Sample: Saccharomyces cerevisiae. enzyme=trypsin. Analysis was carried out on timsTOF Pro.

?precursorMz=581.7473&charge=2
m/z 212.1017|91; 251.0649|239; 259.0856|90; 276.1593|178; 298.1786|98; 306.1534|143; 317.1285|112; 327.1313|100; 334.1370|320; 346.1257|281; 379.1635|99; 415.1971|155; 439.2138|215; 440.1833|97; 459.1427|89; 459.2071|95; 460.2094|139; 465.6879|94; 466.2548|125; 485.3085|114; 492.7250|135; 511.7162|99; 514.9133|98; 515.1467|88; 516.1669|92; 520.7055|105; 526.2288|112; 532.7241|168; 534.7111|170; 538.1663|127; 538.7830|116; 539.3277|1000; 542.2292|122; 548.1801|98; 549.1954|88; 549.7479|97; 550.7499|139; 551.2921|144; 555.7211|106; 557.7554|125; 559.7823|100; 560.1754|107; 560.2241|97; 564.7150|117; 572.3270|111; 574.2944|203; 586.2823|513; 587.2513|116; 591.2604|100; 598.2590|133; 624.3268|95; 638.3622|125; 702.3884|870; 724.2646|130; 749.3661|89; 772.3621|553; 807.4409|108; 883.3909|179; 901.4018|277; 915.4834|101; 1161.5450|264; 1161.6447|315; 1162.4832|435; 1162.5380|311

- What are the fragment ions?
  439.2138 (y3); 549.7479 (prec-CH4SO++); 560.1754 (b4-NH3); 586.2823 (y4); 724.2646 (b5); 772.3621 (y5); 883.3909 (y6-H2O); 901.4018 (y6); 1162.4832 (prec)

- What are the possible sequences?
  1. NM[+15.9949]EWFYEK, 99%

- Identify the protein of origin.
  Dicarboxylic amino acid permease (DIP5, P53388), residues 595 to 602.

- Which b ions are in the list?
  b5.